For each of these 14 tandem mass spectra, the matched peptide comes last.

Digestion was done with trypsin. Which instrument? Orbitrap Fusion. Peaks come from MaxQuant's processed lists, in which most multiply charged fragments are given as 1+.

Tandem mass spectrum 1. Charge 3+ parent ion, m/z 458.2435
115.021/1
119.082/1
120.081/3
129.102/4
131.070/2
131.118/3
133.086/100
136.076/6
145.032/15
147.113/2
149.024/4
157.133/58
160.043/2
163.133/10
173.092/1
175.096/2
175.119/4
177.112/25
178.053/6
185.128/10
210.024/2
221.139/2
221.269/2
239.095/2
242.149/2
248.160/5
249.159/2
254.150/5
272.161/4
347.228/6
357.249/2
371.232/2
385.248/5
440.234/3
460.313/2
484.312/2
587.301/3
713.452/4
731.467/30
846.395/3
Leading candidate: LQTAIC[+57.0215]VFHQR [90%]
Bond coverage: 5 of 10 | Order not fixed by the main ion series: L1-Q2, T3-I5, C6-V7, H9-Q10
Peak identities: 120.081 -> immonium F; 175.119 -> y1; 242.149 -> b2; 440.234 -> y3; 587.301 -> y4; 846.395 -> y6

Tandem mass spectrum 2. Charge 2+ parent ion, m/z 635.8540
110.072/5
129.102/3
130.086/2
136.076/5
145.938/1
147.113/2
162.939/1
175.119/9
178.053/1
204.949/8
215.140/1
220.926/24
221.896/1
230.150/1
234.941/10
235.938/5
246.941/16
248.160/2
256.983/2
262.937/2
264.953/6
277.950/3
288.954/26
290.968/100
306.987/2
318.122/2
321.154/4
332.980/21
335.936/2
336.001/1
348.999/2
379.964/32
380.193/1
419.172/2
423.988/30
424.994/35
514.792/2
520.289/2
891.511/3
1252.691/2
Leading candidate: ELHSKVDTLTK [90%]
Bond coverage: 4 of 10 | Order not fixed by the main ion series: E1-L2, S4-L9
Peak identities: 110.072 -> immonium H; 129.102 -> y1-H2O; 130.086 -> y1-NH3; 147.113 -> y1; 215.140 -> a2; 230.150 -> y2-H2O; 248.160 -> y2; 380.193 -> b3; 514.792 -> y9++; 891.511 -> y8

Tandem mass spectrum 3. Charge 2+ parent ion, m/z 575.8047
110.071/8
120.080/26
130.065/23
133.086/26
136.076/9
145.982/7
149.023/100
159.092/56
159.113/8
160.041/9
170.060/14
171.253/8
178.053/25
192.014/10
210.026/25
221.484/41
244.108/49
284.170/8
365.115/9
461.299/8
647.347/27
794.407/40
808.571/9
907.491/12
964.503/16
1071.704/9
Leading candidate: WGLFSLNASR [90%]
Bond coverage: 4 of 9 | Order not fixed by the main ion series: S5-R10
Peak identities: 120.080 -> immonium F; 159.092 -> immonium W; 244.108 -> b2; 647.347 -> y6; 794.407 -> y7; 907.491 -> y8; 964.503 -> y9

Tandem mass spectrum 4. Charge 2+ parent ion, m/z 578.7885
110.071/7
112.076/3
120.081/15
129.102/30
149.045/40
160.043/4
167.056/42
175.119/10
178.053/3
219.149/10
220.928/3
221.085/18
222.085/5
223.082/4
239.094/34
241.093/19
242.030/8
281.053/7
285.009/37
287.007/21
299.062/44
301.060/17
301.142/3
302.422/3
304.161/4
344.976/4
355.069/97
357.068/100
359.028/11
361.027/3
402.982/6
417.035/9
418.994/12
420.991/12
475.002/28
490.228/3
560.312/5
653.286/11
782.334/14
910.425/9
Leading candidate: VFKEYGEER [90%]
Bond coverage: 6 of 8 | Order not fixed by the main ion series: V1-F2, G6-E7
Peak identities: 120.081 -> immonium F; 175.119 -> y1; 219.149 -> a2; 304.161 -> y2; 490.228 -> y4; 653.286 -> y5; 782.334 -> y6; 910.425 -> y7

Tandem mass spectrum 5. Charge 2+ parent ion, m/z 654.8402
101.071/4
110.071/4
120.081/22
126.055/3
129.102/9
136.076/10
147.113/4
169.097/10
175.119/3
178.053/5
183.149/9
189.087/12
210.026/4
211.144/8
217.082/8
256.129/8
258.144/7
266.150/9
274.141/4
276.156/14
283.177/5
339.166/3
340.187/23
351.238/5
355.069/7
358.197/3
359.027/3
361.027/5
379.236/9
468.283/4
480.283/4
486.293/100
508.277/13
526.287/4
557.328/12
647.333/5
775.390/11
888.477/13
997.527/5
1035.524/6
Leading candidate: SSVFLQMNNLR [99%]
Bond coverage: 5 of 10 | Order not fixed by the main ion series: S1-V3, M7-L10
Peak identities: 101.071 -> immonium Q; 120.081 -> immonium F; 175.119 -> y1; 256.129 -> b3-H2O; 274.141 -> b3; 647.333 -> y5; 775.390 -> y6; 888.477 -> y7

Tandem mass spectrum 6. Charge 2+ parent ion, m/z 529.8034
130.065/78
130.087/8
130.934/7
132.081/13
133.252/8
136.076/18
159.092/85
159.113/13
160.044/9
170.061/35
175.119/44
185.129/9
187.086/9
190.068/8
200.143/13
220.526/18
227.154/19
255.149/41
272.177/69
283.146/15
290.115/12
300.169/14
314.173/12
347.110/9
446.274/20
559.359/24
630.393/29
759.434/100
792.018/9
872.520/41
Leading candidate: WLEALSALR [99%]
Bond coverage: 6 of 8 | Order not fixed by the main ion series: S6-L8
Peak identities: 159.092 -> immonium W; 175.119 -> y1; 185.129 -> int AL; 272.177 -> a2; 300.169 -> b2; 314.173 -> int LEA; 446.274 -> y4; 559.359 -> y5; 630.393 -> y6; 759.434 -> y7; 872.520 -> y8

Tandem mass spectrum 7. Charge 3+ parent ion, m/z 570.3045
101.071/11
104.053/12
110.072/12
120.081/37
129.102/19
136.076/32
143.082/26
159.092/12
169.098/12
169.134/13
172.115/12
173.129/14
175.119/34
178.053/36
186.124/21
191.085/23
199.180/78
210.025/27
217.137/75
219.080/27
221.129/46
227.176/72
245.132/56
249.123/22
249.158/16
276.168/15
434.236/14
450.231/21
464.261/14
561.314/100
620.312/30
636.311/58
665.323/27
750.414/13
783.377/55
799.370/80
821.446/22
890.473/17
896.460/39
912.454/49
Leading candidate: IGEHEVIEQLPAAFR [90%]
Bond coverage: 4 of 14 | Order not fixed by the main ion series: I1-V6, I7-L10, A12-F14
Peak identities: 101.071 -> immonium Q; 110.072 -> immonium H; 120.081 -> immonium F; 175.119 -> y1; 464.261 -> y4; 561.314 -> y5; 665.323 -> b6

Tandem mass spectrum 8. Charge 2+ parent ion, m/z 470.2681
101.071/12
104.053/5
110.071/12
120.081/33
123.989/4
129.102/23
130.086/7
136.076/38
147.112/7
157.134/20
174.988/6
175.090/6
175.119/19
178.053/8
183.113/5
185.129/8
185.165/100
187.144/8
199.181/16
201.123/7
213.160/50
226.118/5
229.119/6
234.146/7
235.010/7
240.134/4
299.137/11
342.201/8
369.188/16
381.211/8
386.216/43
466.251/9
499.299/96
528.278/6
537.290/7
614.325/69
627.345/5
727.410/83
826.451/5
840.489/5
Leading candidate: LAQVFFSK [90%]
Bond coverage: 7 of 7 | Order not fixed by the main ion series: none
Peak identities: 101.071 -> immonium Q; 120.081 -> immonium F; 129.102 -> y1-H2O; 130.086 -> y1-NH3; 147.112 -> y1; 157.134 -> a2; 185.129 -> b2; 234.146 -> y2; 381.211 -> y3; 528.278 -> y4; 627.345 -> y5; 826.451 -> y7

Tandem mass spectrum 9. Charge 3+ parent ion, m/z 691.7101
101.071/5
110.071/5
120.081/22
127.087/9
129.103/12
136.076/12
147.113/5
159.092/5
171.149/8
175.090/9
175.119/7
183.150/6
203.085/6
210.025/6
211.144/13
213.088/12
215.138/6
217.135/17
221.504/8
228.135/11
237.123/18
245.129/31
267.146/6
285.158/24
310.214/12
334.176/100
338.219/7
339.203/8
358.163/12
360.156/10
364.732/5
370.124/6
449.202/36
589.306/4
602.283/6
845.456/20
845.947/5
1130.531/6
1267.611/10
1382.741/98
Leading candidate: LNGVPLVIHEQNAVAGTANR [90%]
Bond coverage: 6 of 19 | Order not fixed by the main ion series: L1-N2, P5-I8, H9-V14, A15-N19
Peak identities: 101.071 -> immonium Q; 110.071 -> immonium H; 175.119 -> y1; 228.135 -> b2; 267.146 -> b3-H2O; 285.158 -> b3; 589.306 -> y6; 845.456 -> y16++; 1267.611 -> y12

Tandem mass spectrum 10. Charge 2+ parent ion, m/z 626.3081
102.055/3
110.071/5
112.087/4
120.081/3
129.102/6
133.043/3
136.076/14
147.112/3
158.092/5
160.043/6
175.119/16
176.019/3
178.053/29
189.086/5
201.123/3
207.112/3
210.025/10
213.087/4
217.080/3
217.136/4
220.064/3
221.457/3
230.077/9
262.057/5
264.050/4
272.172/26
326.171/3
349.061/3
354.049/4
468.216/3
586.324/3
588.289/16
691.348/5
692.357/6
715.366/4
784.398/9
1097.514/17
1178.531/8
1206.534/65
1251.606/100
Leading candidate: [-17.0265]-QAERPVYSYR [90%]
Bond coverage: 3 of 9 | Order not fixed by the main ion series: Q1-R4, P5-V6, Y7-Y9
Peak identities: 102.055 -> immonium E; 112.087 -> immonium R-NH3; 136.076 -> immonium Y; 158.092 -> y1-NH3; 175.119 -> y1; 468.216 -> b4; 588.289 -> y4; 784.398 -> y6; 1251.606 -> parent

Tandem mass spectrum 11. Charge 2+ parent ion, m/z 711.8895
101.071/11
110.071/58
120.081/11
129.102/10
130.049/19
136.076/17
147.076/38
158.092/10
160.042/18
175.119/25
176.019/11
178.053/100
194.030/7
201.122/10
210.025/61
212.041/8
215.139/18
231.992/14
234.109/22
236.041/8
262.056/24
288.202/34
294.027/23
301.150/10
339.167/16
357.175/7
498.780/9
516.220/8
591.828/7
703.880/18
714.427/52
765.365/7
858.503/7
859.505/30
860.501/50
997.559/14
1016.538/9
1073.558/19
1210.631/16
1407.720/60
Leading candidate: EINAHGVSVVEIR [90%]
Bond coverage: 4 of 12 | Order not fixed by the main ion series: E1-N3, A4-H5, G6-E11
Peak identities: 110.071 -> immonium H; 158.092 -> y1-NH3; 175.119 -> y1; 215.139 -> a2; 288.202 -> y2; 339.167 -> b3-H2O; 357.175 -> b3; 858.503 -> y8

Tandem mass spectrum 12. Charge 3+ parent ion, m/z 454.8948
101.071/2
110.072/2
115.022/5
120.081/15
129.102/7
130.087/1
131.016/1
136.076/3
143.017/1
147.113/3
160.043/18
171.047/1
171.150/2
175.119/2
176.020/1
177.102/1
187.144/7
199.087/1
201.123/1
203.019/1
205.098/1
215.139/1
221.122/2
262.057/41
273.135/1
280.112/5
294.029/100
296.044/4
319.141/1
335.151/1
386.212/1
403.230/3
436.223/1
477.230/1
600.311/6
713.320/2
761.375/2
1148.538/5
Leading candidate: TLARPGSEDMGTK [90%]
Bond coverage: 3 of 12 | Order not fixed by the main ion series: T1-L2, A3-D9, M10-T12
Peak identities: 129.102 -> y1-H2O; 130.087 -> y1-NH3; 147.113 -> y1; 187.144 -> a2; 215.139 -> b2; 436.223 -> y4; 1148.538 -> y11

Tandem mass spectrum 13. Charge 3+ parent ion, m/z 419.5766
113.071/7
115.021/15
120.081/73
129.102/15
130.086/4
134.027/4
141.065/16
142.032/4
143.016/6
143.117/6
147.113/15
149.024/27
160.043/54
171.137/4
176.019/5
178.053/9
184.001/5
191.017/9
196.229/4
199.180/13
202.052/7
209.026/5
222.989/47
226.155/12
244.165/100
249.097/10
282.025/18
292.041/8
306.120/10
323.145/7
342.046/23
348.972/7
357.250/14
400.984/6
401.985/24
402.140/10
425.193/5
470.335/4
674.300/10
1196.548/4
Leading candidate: QHGFFGLIIPK [99%]
Bond coverage: 6 of 10 | Order not fixed by the main ion series: Q1-G3, F4-G6
Peak identities: 120.081 -> immonium F; 129.102 -> y1-H2O; 130.086 -> y1-NH3; 147.113 -> y1; 226.155 -> y2-H2O; 244.165 -> y2; 249.097 -> b2-NH3; 306.120 -> b3-NH3; 323.145 -> b3; 357.250 -> y3; 470.335 -> y4; 674.300 -> b6

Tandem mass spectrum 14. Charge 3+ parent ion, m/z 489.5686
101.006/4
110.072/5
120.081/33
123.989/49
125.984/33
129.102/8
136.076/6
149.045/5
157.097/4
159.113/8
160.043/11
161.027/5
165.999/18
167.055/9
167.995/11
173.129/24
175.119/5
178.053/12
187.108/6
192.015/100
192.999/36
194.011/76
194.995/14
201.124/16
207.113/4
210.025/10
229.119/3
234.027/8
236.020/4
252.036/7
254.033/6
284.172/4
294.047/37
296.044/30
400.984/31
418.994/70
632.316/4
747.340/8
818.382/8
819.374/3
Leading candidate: VSLDSFADYNAHK [90%]
Bond coverage: 5 of 12 | Order not fixed by the main ion series: V1-S2, L3-F6, Y9-A11, H12-K13
Peak identities: 110.072 -> immonium H; 120.081 -> immonium F; 129.102 -> y1-H2O; 136.076 -> immonium Y; 159.113 -> a2; 187.108 -> b2; 284.172 -> y2; 632.316 -> y5; 747.340 -> y6; 818.382 -> y7